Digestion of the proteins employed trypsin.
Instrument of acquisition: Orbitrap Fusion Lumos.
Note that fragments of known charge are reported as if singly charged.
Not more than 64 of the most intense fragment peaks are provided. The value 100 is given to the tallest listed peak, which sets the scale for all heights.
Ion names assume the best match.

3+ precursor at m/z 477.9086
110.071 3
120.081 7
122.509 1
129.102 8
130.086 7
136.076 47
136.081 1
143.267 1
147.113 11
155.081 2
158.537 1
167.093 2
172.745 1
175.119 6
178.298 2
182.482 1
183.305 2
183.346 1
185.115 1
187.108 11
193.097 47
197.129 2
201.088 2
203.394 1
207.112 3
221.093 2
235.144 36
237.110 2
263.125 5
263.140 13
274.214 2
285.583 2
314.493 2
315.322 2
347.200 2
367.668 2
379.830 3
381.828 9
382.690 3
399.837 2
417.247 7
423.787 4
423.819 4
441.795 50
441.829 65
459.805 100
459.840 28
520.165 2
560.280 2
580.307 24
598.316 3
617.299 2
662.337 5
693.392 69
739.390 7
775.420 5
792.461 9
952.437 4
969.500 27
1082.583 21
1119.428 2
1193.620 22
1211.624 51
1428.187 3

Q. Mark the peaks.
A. y1 +K 147.11; y6 662.34; y7 +I 775.42; y8 +H[Carbamidomethyl] 969.50; y9 +I 1082.58; y10 +E 1211.62; b2 +GY 221.09; y1-H2O 129.10; y1-NH3 130.09; y10-H2O 1193.62; a2 193.10; Imm-H 110.07; Imm-Y 136.08

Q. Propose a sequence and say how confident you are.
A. GYEIH[Carbamidomethyl]ISDEALK [strong]

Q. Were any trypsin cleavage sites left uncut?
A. Zero missed sites.

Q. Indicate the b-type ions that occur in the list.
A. b2.